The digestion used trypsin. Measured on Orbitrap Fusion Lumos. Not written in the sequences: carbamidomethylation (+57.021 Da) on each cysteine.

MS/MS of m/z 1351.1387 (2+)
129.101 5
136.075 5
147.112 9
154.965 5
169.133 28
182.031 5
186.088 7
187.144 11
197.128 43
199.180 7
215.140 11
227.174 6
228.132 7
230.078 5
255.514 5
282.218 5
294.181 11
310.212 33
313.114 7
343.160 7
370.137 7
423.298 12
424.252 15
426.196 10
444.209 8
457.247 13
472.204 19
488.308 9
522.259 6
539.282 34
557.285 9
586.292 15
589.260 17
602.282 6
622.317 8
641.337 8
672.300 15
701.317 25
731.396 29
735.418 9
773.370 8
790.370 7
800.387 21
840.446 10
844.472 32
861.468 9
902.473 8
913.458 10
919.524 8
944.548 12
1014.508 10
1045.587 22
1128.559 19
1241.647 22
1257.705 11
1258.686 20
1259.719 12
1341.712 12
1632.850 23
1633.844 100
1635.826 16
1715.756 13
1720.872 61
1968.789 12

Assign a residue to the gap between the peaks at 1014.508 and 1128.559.
Peak-to-peak difference 114.051; matches asparagine (N), residue mass 114.043.

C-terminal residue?
That is lysine (K).

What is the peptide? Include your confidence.
TIGQSDICDNQEVLNTLVDEYFK
Posterior probability: 99%

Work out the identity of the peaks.
mz,ion
147.112,y1+
294.181,y2+
457.247,y3+
586.292,y4+
701.317,y5+
800.387,y6+
913.458,y7+
1014.508,y8+
1128.559,y9+
1241.647,y10+
215.140,b2+
602.282,b6+
129.101,y1-H2O+
197.128,b2-H2O+
187.144,a2+
444.209,int. QSDI
136.075,imm(Y)

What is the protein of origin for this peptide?
DNA primase (G0004_13165, A0A6B3INH2), residues 164 to 186 (not unique: other genes encoding it, 4).

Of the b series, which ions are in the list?
b2 and b6.

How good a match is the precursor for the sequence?
Calculated m/z: 1351.1367; error: +1.5 ppm.

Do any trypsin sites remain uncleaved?
No, none.